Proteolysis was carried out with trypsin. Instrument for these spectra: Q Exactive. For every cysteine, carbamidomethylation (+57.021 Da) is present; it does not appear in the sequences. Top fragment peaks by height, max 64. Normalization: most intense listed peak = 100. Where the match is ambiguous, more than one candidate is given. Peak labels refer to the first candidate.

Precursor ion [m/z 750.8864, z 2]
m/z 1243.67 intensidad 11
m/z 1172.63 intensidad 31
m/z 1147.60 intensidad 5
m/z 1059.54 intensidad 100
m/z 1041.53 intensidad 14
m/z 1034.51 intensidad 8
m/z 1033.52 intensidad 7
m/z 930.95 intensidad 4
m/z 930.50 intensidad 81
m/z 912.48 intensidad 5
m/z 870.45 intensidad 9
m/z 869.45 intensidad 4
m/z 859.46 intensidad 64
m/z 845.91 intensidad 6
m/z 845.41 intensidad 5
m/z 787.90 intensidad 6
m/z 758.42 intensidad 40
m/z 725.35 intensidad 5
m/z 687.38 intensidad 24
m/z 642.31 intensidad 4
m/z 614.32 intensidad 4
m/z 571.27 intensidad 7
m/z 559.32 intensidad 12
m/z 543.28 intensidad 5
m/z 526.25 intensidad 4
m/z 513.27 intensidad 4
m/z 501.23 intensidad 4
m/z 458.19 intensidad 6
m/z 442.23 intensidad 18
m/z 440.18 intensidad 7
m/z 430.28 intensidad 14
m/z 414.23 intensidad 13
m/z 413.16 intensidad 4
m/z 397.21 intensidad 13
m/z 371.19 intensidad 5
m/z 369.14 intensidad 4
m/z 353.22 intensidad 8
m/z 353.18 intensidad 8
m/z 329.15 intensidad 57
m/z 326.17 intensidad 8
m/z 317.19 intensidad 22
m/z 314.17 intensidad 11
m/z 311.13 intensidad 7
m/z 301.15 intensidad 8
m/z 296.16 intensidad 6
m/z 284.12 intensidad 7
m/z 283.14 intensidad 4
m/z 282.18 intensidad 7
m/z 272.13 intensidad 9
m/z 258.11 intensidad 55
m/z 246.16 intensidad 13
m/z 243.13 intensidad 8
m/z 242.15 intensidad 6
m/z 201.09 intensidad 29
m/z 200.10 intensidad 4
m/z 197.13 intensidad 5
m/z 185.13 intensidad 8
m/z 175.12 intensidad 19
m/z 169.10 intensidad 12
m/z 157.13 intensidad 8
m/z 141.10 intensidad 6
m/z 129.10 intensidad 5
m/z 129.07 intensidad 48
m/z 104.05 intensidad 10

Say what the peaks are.
b(2) = 129.07; internal AL-CO = 157.13; y(1) = 175.12; internal AL = 185.13; internal AQ = 200.10; internal AE = 201.09; internal LE = 243.13; y(2) = 246.16; b(3) = 258.11; internal AEA = 272.13; internal EAL-H2O = 296.16; a(4) = 301.15; b(4)-H2O = 311.13; internal EAL = 314.17; y(3) = 317.19; b(4) = 329.15; y(7)-NH3²⁺ = 371.19; a(5) = 414.23; y(4) = 430.28; b(5) = 442.23; a(6) = 543.28; y(5) = 559.32; b(6) = 571.27; a(7) = 614.32; b(7) = 642.31; y(6) = 687.38; b(8)-H2O = 725.35; y(7) = 758.42; y(8) = 859.46; y(9) = 930.50; y(10)-H2O = 1041.53; y(10) = 1059.54; y(11) = 1172.63; y(12) = 1243.67

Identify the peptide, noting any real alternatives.
GAEALEATAQEIAAR (near certain)

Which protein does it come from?
Short-chain dehydrogenase/reductase SDR (Pden_2349, A1B4J5), residues 40 to 54.

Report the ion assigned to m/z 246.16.
m/z 246.16, ion y(2), the last 2 residues (AR), charge 1+.

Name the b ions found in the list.
b2, b3, b4, b5, b6 and b7.